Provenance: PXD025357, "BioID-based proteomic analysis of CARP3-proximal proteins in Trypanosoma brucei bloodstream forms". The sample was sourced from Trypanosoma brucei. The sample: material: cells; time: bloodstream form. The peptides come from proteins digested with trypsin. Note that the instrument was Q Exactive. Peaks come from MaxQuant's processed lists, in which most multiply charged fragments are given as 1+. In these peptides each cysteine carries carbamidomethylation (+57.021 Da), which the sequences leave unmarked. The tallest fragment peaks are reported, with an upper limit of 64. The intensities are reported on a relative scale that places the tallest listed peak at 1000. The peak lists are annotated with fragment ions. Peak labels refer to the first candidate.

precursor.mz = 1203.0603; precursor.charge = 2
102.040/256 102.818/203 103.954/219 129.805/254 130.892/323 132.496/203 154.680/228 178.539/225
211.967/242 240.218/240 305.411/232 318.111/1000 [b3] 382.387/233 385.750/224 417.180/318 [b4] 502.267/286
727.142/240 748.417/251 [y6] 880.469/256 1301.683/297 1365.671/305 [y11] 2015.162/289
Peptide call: GMEVLFM(+15.99)TDPIDEYVM(+15.99)QQVK, about even